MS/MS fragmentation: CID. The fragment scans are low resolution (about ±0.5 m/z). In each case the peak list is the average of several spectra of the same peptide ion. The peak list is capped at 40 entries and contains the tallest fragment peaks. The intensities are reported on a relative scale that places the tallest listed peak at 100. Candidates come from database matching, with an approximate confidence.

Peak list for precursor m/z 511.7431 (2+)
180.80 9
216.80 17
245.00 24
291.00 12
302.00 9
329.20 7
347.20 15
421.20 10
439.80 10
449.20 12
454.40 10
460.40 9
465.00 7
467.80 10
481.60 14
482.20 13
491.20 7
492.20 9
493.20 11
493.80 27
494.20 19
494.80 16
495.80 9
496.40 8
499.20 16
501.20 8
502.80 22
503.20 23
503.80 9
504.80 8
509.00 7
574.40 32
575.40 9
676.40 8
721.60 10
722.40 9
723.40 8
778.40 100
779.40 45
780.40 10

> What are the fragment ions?
  778.40 y7
  779.40 y7+i
  574.40 y5
  245.00 b2
  502.80 precursor-H2O²⁺
  347.20 y3
  449.20 b4
  421.20 a4
  454.40 y8²⁺
  460.40 y4
  302.00 b3
  575.40 y5+i
  676.40 b6
  329.20 y3-H2O

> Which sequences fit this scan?
DEGFNIEAK
Conf.: 99%

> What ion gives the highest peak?
m/z: 778.40 | Ion: y7 | Description: the last 7 residues (GFNIEAK), charge 1+

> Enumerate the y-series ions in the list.
y3, y4, y5, y7 and y8.